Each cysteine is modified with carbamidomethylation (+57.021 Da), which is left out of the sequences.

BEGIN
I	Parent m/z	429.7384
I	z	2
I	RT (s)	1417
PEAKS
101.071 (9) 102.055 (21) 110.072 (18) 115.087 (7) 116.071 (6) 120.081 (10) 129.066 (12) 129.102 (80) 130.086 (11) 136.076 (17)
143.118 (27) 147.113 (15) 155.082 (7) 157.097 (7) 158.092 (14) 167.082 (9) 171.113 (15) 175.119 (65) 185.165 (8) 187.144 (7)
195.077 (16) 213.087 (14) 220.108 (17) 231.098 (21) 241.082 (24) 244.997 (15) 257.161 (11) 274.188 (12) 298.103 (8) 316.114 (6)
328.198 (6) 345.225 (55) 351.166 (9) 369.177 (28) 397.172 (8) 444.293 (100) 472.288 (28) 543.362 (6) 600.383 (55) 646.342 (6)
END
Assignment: EEGVVAVR
Reliability: 99%
Calculated mass: 857.4607 Da
Precursor mass error: +1.8 ppm
Bonds covered: 6 of 7
Protein: Eukaryotic translation initiation factor 5A (A0A1I8HX51)
Protein positions: 148-155
Neutral mass: 857.462 Da
Assignments: 175.12 is y(1) +R; 274.19 is y(2) +V; 345.23 is y(3) +A; 444.29 is y(4) +V; 543.36 is y(5) +V; 600.38 is y(6) +G; 316.11 is b(3) +EEG; 158.09 is y(1)-NH3; 257.16 is y(2)-NH3; 328.20 is y(3)-NH3; 241.08 is b(2)-H2O; 298.10 is b(3)-H2O; 397.17 is b(4)-H2O; 102.06 is a(1); 231.10 is a(2); 129.10 is GV-CO internal; 143.12 is VA-CO internal; 157.10 is GV internal; 171.11 is VA internal

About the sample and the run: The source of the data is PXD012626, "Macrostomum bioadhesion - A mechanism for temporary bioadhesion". Derived from Macrostomum lignano. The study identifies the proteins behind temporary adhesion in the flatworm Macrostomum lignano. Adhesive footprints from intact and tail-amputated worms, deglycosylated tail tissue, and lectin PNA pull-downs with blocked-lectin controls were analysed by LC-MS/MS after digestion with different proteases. Recorded for this sample: strain: DV1. Proteins were cut into peptides with trypsin. Which instrument and fragmentation? Q Exactive and HCD.